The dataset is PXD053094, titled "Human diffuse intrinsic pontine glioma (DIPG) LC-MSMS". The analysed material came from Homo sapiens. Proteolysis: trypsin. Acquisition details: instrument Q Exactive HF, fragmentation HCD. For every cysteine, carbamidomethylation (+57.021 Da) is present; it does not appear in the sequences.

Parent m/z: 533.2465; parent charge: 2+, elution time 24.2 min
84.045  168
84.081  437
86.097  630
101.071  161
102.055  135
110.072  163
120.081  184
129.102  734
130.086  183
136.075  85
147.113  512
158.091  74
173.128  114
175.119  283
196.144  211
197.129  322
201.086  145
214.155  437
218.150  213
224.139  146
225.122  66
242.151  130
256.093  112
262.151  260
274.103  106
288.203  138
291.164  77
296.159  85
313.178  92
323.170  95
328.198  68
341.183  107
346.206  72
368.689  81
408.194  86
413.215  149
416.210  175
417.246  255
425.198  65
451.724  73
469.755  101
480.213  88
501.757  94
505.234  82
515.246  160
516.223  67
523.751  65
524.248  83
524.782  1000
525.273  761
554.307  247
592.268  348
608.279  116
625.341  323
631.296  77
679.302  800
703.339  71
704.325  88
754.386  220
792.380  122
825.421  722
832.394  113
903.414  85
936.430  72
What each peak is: y1 +R at 175.119 | y2 +S at 262.151 | y4 +QD at 505.234 | y5 +S at 592.268 | y6 +S at 679.302 | y7 +L at 792.380 | y9 +GS at 936.430 | b3 +EGS at 274.103 | y1-NH3 at 158.091 | b3-H2O at 256.093 | a1 at 102.055 | prec-H2O++ at 524.248 | LSSQ internal at 416.210 | immonium E-H2O at 84.045 | immonium L/I at 86.097 | immonium Q at 101.071
Call: EGSLSSQDSR, very high, 99%
Theoretical neutral mass: 1064.4734 Da
Precursor error: +4.7 ppm
Intensity explained: 27%
Bonds covered: 7 of 9
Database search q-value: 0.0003
Protein match: Tyrosine-protein phosphatase non-receptor type 13 (PTPN13, Q12923)
Location: 1241-1250